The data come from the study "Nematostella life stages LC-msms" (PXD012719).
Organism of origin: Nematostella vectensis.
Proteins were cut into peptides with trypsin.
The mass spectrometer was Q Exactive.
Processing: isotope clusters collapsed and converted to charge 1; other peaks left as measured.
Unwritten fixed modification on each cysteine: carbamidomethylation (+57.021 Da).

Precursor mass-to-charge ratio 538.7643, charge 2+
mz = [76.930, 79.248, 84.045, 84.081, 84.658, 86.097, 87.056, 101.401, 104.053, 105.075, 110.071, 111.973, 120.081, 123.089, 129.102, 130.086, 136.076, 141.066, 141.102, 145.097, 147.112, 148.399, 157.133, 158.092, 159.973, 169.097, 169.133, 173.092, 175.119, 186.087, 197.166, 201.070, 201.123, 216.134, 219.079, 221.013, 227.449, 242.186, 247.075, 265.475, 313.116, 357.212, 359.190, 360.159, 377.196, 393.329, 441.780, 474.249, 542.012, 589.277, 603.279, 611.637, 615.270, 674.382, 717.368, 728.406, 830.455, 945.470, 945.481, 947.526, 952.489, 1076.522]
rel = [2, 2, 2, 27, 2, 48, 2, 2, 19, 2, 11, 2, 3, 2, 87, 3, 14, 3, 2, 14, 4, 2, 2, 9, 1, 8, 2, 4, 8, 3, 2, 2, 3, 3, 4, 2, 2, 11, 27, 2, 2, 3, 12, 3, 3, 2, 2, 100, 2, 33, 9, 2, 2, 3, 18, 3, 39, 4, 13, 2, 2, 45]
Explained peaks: 84.081 is immonium K-NH3; 86.097 is immonium L/I; 104.053 is immonium M; 141.102 is int. PA-CO; 158.092 is y_1-NH3; 169.097 is int. PA; 175.119 is y_1; 219.079 is a_2; 242.186 is int. LK; 247.075 is b_2; 357.212 is int. DLK; 359.190 is y_6 2+; 360.159 is b_3; 377.196 is y_3; 474.249 is y_4; 589.277 is y_5; 603.279 is b_5; 717.368 is y_6; 830.455 is y_7; 945.481 is y_8; 1076.522 is parent
Rank 1: MDLKDPAMR
Assignment confidence: 99%
Modified residues: none; Formula: C44H77N13O14S2; Calculated mass: 1075.5154 Da; Cleavages seen: 7 of 8; Protein match: Large ribosomal subunit protein eL28 (NEMVEDRAFT_v1g236761, A7RYT2); Protein positions: 104-112; Species: Nematostella vectensis; Precursor neutral mass: 1075.514 Da; Residues the ladder does not order: A7-M8